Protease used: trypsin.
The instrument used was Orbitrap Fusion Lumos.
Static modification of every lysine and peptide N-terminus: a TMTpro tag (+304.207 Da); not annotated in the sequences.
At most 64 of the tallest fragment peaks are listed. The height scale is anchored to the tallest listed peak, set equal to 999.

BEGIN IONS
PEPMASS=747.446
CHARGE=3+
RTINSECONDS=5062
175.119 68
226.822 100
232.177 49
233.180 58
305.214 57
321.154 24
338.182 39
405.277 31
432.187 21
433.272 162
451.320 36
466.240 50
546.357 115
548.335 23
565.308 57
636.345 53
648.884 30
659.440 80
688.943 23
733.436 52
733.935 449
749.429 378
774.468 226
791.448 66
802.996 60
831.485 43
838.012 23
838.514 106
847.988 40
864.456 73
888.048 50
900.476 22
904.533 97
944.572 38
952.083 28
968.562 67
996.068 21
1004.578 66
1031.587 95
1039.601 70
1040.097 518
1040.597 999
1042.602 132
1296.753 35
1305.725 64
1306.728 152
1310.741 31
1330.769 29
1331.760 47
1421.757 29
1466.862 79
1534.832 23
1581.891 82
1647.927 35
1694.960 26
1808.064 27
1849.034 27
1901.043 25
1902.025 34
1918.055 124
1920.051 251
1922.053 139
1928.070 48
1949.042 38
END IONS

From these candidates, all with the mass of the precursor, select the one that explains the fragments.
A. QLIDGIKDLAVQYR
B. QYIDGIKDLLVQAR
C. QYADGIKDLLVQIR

Answer: A

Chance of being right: 99%
Annotated peaks: 733.935 = y(10) 2+ | 749.429 = y(6) | 774.468 = b(4) | 433.272 = b(1) | 546.357 = b(2) | 838.514 = b(10) 2+ | 904.533 = y(13) 2+ | 1581.891 = y(11) | 659.440 = b(3) | 1466.862 = y(10) | 864.456 = y(7) | 175.119 = y(1) | 791.448 = y(11) 2+ | 802.996 = b(9) 2+ | 565.308 = y(4) | 305.214 = tag ion | 636.345 = y(5) | 888.048 = b(11) 2+ | 466.240 = y(3) | 831.485 = b(5) | 847.988 = y(12) 2+ | 338.182 = y(2) | 944.572 = b(6) | 1296.753 = y(8) | 405.277 = a(1) | 648.884 = y(8) 2+ | 952.083 = b(12) 2+ | 1808.064 = y(13) | 1694.960 = y(12) | 321.154 = y(2)-NH3 | 688.943 = b(7) 2+ | 548.335 = int. KD